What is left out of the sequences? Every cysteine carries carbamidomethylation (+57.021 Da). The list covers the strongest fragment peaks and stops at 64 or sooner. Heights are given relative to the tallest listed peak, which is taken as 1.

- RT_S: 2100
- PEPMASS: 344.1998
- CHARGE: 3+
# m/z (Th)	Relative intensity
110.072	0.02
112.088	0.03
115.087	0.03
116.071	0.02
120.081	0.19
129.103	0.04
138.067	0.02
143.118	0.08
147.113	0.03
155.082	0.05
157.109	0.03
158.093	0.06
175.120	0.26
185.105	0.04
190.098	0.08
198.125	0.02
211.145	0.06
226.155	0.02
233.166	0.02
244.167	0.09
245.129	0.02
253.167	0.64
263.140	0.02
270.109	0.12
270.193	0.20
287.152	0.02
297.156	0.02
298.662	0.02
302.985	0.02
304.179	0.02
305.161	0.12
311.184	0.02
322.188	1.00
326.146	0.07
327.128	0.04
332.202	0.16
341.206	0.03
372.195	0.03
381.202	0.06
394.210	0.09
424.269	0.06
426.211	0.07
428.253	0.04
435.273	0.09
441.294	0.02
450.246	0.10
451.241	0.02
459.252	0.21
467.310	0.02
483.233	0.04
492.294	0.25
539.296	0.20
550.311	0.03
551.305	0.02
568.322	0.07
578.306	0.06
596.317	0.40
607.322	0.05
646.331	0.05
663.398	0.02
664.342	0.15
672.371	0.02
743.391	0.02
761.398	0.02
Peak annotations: {"y1+ +R": 175.120, "y2+ +F": 322.188, "y3+ +L": 435.273, "y4+ +G": 492.294, "y5+ +D": 607.322, "y6+ +G": 664.342, "y7+ +P": 761.398, "y7++": 381.202, "y8++ +R": 459.252, "b2+ +IR": 270.193, "b4+ +PG": 424.269, "b5+ +D": 539.296, "b6+ +G": 596.317, "b6++": 298.662, "y1-H2O+": 157.109, "y1-NH3+": 158.093, "y2-H2O+": 304.179, "y2-NH3+": 305.161, "y6-H2O+": 646.331, "y7-H2O+": 743.391, "y7-H2O++": 372.195, "y8-H2O++": 450.246, "b2-NH3+": 253.167, "b6-H2O+": 578.306, "a6+": 568.322, "int PG": 155.082, "int PGD": 270.109, "int RPG": 311.184, "int PGDG": 327.128, "int RPGD": 426.211, "immonium R-NH3": 112.088, "immonium F": 120.081}
Potential peptides:
- IRPGDGLFR, 99%
Modified residues: none; Theoretical neutral mass: 1029.5720 Da; Backbone bonds with an ion: 8 of 8; Protein match: Stabilizer of axonemal microtubules 5 (SAXO5, Q8NA69); Protein positions: 276-284; Taxon: Homo sapiens; Observed mass: 1029.578 Da

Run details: Sample source (organism): Homo sapiens. Precursor fragmentation: HCD.